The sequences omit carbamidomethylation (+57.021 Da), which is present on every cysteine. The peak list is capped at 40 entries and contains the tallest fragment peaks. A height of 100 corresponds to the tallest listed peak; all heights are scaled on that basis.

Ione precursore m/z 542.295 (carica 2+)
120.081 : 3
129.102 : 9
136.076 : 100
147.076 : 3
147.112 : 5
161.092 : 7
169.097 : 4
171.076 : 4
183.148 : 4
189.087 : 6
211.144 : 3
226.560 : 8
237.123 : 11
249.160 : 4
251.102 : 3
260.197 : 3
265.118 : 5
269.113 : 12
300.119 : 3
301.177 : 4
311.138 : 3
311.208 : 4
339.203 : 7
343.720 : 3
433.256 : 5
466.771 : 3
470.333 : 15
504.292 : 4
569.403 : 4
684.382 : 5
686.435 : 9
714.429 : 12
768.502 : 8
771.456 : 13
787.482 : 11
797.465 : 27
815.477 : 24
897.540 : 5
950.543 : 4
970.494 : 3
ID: IYRAPLTYS
Confidence: 99%
Lower-ranked matches: n/a
Modified residues: none; Elemental formula: C51H78N12O14; Intensity explained: 66%; Species: Fervidobacterium pennivorans; Measured neutral mass: 1082.575 Da
Identified fragments: 136.076 is immonium Y | 169.097 is internal-AP | 183.148 is internal-PL-CO | 211.144 is internal-PL | 237.123 is internal-TY-CO | 249.160 is a2 | 251.102 is y2-H2O | 265.118 is internal-TY | 269.113 is y2 | 301.177 is b5^2+ | 433.256 is b3 | 504.292 is b4 | 686.435 is a6 | 714.429 is b6 | 787.482 is a7 | 797.465 is b7-H2O | 815.477 is b7 | 970.494 is y8

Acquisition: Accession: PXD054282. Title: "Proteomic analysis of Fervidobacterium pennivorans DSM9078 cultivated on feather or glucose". Biological source: Fervidobacterium pennivorans DSM 9078. Proteins were cut into peptides with trypsin. Acquired on Orbitrap Exploris 480.